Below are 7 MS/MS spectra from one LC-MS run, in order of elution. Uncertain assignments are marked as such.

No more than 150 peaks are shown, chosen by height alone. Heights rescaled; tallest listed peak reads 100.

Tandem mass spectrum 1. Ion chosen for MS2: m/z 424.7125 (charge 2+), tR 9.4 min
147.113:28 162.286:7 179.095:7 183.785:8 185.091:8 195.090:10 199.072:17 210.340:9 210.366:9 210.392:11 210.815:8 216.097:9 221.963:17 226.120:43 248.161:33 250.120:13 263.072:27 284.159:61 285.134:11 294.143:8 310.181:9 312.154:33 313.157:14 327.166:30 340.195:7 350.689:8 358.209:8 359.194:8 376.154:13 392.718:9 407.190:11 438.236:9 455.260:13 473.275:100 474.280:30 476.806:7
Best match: M[Oxidation]DIPQTK (fairly confident, 95%)
Protein: Glycodelin (PAEP, P09466) | Observed mass: 847.410 Da | Specificity: one end was not made by the enzyme
Peak identities: 473.275 (y4), 312.154 (b3-CH4SO), 248.161 (y2), 327.166 (internal PQT), 474.280 (y4 13C), 147.113 (y1), 263.072 (b2), 199.072 (b2-CH4SO), 313.157 (b3-CH4SO 13C), 455.260 (y4-H2O), 376.154 (b3), 392.718 (p-CH4SO²⁺), 359.194 (y3-NH3), 358.209 (y3-H2O)

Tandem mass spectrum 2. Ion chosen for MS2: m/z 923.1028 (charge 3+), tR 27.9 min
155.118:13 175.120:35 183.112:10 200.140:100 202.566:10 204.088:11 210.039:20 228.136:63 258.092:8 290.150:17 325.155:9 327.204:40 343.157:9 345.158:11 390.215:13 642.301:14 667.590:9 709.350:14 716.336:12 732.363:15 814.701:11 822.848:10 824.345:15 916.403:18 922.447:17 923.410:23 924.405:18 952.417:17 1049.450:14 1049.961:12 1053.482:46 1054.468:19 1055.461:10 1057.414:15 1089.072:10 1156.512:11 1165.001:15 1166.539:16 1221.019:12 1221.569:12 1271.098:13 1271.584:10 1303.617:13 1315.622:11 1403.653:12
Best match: NIVITEHEVAQDDHLTQQYNEDR (fairly confident, 90%)
Protein: Semenogelin-2 (SEMG2, Q02383) | Observed mass: 2766.287 Da | Specificity: one end was not made by the enzyme
Peak identities: 200.140 (a2), 228.136 (b2), 1053.482 (y8), 327.204 (b3), 175.120 (y1), 916.403 (y15²⁺), 952.417 (y7), 290.150 (y2), 1166.539 (y9), 824.345 (y6), 1049.450 (y17²⁺), 1303.617 (y10), 1049.961 (y17²⁺ 13C), 822.848 (y13-NH3²⁺)

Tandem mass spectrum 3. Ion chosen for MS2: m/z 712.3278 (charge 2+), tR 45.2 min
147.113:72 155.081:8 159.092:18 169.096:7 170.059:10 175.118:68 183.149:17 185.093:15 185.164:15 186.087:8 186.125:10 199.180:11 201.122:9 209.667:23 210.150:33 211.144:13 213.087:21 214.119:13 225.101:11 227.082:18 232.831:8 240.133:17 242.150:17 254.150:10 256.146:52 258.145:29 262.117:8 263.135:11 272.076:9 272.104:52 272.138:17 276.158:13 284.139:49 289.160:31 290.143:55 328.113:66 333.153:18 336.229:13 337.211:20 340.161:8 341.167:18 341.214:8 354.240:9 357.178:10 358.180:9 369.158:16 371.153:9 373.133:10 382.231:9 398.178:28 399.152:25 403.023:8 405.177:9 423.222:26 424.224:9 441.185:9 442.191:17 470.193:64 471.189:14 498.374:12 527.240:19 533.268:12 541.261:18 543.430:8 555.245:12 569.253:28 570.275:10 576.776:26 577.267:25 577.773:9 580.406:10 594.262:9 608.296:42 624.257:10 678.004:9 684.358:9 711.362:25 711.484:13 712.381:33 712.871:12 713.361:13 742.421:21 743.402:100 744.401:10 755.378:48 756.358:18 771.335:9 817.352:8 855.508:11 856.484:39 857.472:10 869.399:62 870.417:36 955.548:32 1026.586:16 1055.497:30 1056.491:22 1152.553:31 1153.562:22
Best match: C[Pyro-carbamidomethyl]KPWNFGQFEK (leaning, 75%)
Observed mass: 1422.641 Da
Peak identities: 147.113 (y1), 869.399 (y7), 272.104 (b2), 755.378 (y6), 608.296 (y5), 1152.553 (y9), 1055.497 (y8), 258.145 (y2-H2O), 398.178 (internal PWN), 576.776 (y9²⁺), 423.222 (y3), 1056.491 (y8 13C), 1153.562 (y9 13C), 527.240 (a4), 159.092 (immonium W), 341.167 (a3), 333.153 (internal FGQ), 369.158 (b3), 276.158 (y2), 555.245 (b4), 533.268 (y4-H2O), 424.224 (y3 13C), 405.177 (internal QFE)

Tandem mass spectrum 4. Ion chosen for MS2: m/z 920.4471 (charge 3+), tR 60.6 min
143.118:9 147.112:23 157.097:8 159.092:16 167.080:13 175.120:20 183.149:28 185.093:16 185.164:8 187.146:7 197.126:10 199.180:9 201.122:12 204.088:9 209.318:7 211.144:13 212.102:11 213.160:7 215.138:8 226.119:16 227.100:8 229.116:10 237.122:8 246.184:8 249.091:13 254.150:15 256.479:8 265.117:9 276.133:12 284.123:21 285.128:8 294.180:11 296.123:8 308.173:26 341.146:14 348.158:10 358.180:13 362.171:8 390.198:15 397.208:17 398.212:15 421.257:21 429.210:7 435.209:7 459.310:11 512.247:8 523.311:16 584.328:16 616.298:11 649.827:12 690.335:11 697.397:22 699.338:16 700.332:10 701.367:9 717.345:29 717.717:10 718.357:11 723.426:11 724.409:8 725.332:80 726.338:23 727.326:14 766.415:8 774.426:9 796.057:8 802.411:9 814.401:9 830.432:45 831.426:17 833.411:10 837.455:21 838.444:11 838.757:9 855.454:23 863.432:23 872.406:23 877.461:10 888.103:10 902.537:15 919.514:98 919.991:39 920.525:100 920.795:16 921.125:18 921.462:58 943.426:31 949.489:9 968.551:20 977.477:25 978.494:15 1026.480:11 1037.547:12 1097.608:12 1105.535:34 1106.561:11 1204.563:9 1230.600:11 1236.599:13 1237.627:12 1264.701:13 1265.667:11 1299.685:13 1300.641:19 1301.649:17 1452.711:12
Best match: AVHLYISALENSC[Carbamidomethyl]PLM[Oxidation]AFPC[Carbamidomethyl]ASYK via the M+1 peak (fairly confident, 85%)
Protein: Phospholipase A1 member A (PLA1A, Q53H76) | Observed mass: 2758.319 Da (M+1 peak)
Peak identities: 725.332 (y6), 943.426 (y8), 308.173 (b3), 726.338 (y6 13C), 147.112 (y1), 872.406 (y7), 697.397 (b6), 421.257 (b4), 837.455 (b8-H2O), 968.551 (b9), 397.208 (y3), 584.328 (b5), 358.180 (internal PLM[Oxidation]), 1097.608 (b10), 1026.480 (y9-CH4SO), 143.118 (a2), 766.415 (b7-H2O)

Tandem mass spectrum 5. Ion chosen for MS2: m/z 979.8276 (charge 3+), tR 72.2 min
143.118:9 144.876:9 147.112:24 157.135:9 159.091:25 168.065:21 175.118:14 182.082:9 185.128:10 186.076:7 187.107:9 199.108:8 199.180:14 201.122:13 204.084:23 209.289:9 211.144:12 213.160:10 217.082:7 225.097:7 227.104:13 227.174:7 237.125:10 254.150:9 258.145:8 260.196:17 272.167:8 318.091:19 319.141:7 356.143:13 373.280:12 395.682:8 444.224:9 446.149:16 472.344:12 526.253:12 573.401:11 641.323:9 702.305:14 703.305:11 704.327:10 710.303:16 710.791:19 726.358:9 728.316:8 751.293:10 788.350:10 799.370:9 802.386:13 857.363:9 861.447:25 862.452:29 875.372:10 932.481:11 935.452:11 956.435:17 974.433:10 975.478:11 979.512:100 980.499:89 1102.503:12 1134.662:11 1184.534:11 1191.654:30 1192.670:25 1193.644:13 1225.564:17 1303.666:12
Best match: ENFLHM[Oxidation]SVQSDDVLLGNSVNFTVILK via the M+2 peak (leaning, 65%); or ENFLHM[Oxidation]SVQ[Deamidated]SDDVLLGNSVNFTVILK via the M+1 peak (doubtful, 15%)
Protein: Protein-glutamine gamma-glutamyltransferase 4 (TGM4, P49221) | Observed mass: 2936.461 Da (M+2 peak)
Peak identities (first sequence): 1191.654 (y11), 147.112 (y1), 318.091 (internal SDD), 956.435 (b8-H2O), 260.196 (y2), 446.149 (internal QSDD), 710.303 (b12²⁺), 1102.503 (b9), 373.280 (y3), 472.344 (y4), 573.401 (y5), 1134.662 (y10), 788.350 (b6), 875.372 (b7), 974.433 (b8), 857.363 (b7-H2O)

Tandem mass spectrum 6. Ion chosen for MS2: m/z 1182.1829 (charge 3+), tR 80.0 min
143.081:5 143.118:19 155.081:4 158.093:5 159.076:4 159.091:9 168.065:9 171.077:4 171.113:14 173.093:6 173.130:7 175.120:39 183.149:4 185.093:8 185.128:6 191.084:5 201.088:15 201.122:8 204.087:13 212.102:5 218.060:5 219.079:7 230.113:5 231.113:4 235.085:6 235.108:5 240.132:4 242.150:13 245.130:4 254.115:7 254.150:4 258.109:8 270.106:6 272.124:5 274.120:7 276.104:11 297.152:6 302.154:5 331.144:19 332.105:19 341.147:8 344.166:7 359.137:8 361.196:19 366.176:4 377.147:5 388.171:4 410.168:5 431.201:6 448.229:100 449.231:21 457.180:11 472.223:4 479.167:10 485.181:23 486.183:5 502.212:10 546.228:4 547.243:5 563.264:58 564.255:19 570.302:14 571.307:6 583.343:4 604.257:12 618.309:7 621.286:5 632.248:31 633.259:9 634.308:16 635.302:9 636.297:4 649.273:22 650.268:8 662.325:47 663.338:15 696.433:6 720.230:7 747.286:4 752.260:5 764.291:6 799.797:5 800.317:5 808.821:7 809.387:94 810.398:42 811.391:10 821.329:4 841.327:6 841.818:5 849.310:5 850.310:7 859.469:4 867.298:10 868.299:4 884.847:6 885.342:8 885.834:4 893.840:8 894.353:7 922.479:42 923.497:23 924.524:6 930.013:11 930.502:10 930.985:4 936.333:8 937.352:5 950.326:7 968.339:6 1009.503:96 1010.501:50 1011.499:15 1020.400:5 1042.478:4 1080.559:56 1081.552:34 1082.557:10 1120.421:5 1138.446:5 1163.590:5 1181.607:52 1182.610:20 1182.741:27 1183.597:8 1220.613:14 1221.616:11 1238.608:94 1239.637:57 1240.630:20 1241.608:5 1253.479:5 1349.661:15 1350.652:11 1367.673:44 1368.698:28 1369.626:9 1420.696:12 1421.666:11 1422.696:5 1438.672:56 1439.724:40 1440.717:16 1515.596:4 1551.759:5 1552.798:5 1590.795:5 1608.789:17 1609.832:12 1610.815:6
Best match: GLC[Carbamidomethyl]GNFN[Deamidated]GDTTDDFTTSMGIAEGTASLFVDSWR via the M+1 peak (fairly confident, 90%)
Protein: Mucin-6 (MUC6, Q6W4X9) | Observed mass: 3543.527 Da (M+1 peak)
Peak identities: 448.229 (y3), 1009.503 (y8), 1238.608 (y11), 809.387 (y6), 563.264 (y4), 1080.559 (y9), 1438.672 (y13), 1010.501 (y8 13C), 662.325 (y5), 1367.673 (y12), 922.479 (y7), 810.398 (y6 13C), 175.120 (y1), 632.248 (b6-NH3), 485.181 (b5-NH3), 649.273 (b6), 449.231 (y3 13C), 361.196 (y2), 331.144 (b3), 143.118 (a2), 1608.789 (y15), 201.088 (internal AE), 1011.499 (y8 13C2), 1349.661 (y12-H2O), 171.113 (b2), 1220.613 (y11-H2O), 242.150 (internal GIA), 1420.696 (y13-H2O), 1221.616 (y11-H2O 13C), 1421.666 (y13-NH3), 479.167 (internal C[Carbamidomethyl]GNF), 502.212 (b5), 159.091 (immonium W), 936.333 (b9), 258.109 (internal AEG), 201.122 (internal SL), 219.079 (internal SM), 274.120 (internal LC[Carbamidomethyl]), 173.130 (internal SL-CO), 344.166 (y2-NH3), 764.291 (b7), 431.201 (y3-NH3), 185.128 (internal IA), 173.093 (internal TA), 486.183 (b5-NH3 13C), 377.147 (internal NFN[Deamidated]), 1590.795 (y15-H2O), 1163.590 (y10-H2O), 158.093 (y1-NH3), 1138.446 (b11), 1120.421 (b11-H2O), 302.154 (internal MGI), 212.102 (internal GTA-H2O), 1551.759 (y14), 191.084 (internal SM-CO), 218.060 (internal C[Carbamidomethyl]G), 230.113 (internal GTA), 1253.479 (b12), 388.171 (b4), 747.286 (b7-NH3), 159.076 (internal GT), 821.329 (b8), 1515.596 (b14), 155.081 (internal TA-H2O), 546.228 (y4-NH3)

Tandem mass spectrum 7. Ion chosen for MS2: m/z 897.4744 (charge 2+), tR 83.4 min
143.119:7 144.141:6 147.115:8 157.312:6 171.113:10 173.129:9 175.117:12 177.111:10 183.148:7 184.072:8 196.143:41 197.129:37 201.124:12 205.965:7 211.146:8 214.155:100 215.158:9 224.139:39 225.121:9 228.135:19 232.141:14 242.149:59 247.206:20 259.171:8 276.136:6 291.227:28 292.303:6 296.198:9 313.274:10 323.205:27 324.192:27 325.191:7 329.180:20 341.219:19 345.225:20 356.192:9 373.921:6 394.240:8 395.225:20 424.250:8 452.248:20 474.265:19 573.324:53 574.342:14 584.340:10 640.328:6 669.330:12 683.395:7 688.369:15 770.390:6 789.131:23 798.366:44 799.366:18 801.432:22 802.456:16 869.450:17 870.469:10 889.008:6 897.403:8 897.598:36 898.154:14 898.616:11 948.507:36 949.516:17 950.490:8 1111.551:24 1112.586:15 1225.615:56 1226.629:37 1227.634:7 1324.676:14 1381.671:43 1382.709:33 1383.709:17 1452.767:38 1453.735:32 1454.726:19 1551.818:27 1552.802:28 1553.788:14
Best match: no peptide assigned
Observed mass: 1792.934 Da

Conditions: Organism(s): Homo sapiens. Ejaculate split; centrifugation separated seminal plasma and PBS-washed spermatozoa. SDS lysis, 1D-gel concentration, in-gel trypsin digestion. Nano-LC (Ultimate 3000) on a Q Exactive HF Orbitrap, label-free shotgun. The sample: material: seminal plasma; clinical group: healthy normozoospermic fertile. Peptides were generated by digestion with trypsin. For these measurements the instrument was Q Exactive HF.